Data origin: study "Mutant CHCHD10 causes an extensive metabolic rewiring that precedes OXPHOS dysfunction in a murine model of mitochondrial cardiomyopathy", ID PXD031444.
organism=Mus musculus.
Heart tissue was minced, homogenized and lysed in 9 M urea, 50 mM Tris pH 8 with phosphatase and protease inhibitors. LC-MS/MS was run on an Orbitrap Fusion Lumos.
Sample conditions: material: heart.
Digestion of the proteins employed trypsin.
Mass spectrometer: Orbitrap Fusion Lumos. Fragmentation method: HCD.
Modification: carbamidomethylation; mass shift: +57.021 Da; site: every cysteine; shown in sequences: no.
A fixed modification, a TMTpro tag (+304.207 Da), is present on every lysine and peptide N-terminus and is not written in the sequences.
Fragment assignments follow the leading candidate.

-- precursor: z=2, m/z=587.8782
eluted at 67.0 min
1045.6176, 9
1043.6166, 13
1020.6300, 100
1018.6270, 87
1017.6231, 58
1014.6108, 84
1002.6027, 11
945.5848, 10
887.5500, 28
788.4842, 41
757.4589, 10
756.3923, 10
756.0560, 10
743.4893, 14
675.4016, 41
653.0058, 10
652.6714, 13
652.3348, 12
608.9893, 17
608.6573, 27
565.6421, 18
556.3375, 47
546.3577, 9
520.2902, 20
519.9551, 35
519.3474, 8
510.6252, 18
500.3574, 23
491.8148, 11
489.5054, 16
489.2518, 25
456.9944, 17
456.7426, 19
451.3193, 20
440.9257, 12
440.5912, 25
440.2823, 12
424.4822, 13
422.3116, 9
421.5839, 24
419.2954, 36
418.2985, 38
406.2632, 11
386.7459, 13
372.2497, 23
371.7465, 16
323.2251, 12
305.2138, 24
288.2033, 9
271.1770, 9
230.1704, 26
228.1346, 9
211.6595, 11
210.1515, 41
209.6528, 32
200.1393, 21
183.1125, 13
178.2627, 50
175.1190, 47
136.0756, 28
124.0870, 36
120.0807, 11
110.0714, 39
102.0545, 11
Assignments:
y1 +R	175.1190
y2 +L	288.2033
y4 +LV	500.3574
y6 +QE	757.4589
b1 +L	418.2985
b2 +Q	546.3577
b3 +E	675.4016
b4 +L	788.4842
b5 +V	887.5500
y2-NH3	271.1770
Imm-E	102.0545
tag ion	305.2138
Shortlist:
#1 LQELVLR [very high, 98%]
Molecular formula: C47[13C]7H96N12[15N]2O14; Calculated monoisotopic mass: 1173.7406 Da; Backbone bonds with an ion: 6 of 6; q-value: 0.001; Observed mass: 1173.742 Da; Residues the ladder does not order: none